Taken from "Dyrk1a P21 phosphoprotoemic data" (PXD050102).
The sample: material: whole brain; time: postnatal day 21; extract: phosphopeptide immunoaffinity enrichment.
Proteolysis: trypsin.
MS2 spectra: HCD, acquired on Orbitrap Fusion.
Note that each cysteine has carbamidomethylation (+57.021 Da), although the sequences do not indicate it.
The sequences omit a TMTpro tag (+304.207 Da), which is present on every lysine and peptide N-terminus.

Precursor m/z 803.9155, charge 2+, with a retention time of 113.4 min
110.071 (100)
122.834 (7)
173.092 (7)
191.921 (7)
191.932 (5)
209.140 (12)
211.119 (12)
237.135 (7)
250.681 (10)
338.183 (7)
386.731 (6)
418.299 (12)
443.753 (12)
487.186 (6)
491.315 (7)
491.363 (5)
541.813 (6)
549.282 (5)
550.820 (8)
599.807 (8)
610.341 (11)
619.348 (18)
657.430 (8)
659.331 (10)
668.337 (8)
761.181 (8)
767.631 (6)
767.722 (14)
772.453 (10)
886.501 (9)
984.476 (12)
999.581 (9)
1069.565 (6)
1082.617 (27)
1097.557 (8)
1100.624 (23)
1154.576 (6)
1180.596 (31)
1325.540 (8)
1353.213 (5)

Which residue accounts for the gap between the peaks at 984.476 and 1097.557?
Between the peaks lies a gap of 113.081, matching leucine or isoleucine (L/I), for which the residue mass is 113.084.

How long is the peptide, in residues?
Length: 12 residues.

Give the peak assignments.
110.071: immonium H; 173.092: y2; 209.140: internal HV-28; 237.135: internal HV; 338.183: internal THV; 418.299: b1; 619.348: b9-98(2+); 657.430: b4-98; 659.331: b9-18(2+); 668.337: b9(2+); 772.453: b5-98; 886.501: b6-98; 984.476: b6; 999.581: b7-98; 1069.565: a7; 1097.557: b7; 1100.624: b8-98; 1180.596: b8-18

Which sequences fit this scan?
IGS[Phospho]LDNITHVPG
Assignment confidence: 99%

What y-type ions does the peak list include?
y2.

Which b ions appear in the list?
b1, b6, b7 and b9.